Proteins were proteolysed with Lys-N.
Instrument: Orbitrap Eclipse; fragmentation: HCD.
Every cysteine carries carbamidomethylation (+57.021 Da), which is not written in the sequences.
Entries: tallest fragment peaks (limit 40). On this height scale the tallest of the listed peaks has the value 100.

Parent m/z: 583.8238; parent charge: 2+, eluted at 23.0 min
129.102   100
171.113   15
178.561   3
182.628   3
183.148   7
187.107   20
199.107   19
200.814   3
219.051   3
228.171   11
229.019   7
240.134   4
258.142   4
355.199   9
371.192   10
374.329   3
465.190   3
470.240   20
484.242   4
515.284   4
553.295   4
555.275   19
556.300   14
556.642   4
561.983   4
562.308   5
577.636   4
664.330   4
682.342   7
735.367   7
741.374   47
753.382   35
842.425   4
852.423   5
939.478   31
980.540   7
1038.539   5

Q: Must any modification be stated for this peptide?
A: The answer is no.

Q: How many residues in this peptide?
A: Peptide length = 11 residues.

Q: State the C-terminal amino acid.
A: Alanine, written A.

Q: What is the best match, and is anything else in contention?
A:
1) KVPTPEKEAPA - 99%

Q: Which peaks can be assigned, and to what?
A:
m/z 187.107: y2
m/z 258.142: y3
m/z 515.284: y5
m/z 741.374: y7
m/z 371.192: y7++
m/z 842.425: y8
m/z 939.478: y9
m/z 470.240: y9++
m/z 1038.539: y10
m/z 228.171: b2
m/z 980.540: b9
m/z 240.134: y3-H2O
m/z 355.199: internal PEK
m/z 484.242: internal PEKE
m/z 553.295: internal PTPEK
m/z 555.275: internal PEKEA
m/z 682.342: internal PTPEKE

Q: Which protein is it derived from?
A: Neurofilament heavy polypeptide (NEFH, P12036), residues 902 to 912.

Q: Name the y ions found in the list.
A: y2, y3, y5, y7, y8, y9 and y10.

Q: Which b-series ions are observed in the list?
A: b2 and b9.

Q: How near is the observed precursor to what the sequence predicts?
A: A theoretical m/z of 583.8244 puts the error at -1.1 ppm.